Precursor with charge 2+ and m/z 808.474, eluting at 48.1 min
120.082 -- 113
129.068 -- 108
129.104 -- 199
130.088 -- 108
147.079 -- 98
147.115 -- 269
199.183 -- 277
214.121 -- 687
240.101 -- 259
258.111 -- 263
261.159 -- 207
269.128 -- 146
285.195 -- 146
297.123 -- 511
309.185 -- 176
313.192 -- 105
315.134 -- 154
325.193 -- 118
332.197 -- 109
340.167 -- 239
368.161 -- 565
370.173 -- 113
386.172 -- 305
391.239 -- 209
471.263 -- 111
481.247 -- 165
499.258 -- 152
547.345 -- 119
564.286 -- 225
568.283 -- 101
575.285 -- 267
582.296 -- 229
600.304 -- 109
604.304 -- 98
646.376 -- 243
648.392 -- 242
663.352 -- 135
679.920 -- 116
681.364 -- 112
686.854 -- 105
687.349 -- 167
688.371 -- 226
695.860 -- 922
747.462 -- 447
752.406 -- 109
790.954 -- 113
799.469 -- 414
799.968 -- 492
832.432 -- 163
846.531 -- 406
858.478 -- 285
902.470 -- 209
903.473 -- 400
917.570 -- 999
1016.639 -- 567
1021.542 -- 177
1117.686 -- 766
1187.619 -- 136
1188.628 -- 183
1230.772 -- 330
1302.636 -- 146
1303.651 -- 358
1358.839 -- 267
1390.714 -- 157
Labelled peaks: imm F at 120.082; GA internal at 129.068; y1-H2O at 129.104; y1-NH3 at 130.088; y1 at 147.115; b2-H2O at 240.101; b2 at 258.111; b3-H2O at 297.123; b3 at 315.134; b4-H2O at 368.161; b4 at 386.172; y3 at 391.239; a5 at 471.263; b5-H2O at 481.247; b5 at 499.258; y4 at 547.345; b6-H2O at 582.296; b6 at 600.304; y5 at 648.392; y13++ at 679.920; b7-H2O at 681.364; y6 at 747.462; b8-H2O at 752.406; parent-H2O++ at 799.469; parent-H2O++ iso1 at 799.968; y7 at 846.531; y8 at 917.570; y9 at 1016.639; y10 at 1117.686; y11 at 1230.772; y13 at 1358.839
Candidate peptides:
#1 EQGALTVAVVTRPFK, probability 99%
Mods: none
Monoisotopic mass: 1614.9093 Da
Share of listed intensity explained: 56%
Bond coverage: 12 of 14
Observed mass: 1614.933 Da
Residues whose order the peaks leave open: E1-Q2, P13-F14
Probably co-isolated: GGVVDGNIANLDDINK [z=2] - b3 at 214.121; y2 at 261.159; b4 at 313.192; y5 at 604.304; y8 at 902.470

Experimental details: The sample: material: bacterial cells; medium: meat simulation medium; time: exponential growth phase. Peptides were generated by digestion with trypsin. Acquisition details: instrument Q Exactive HF-X, fragmentation HCD.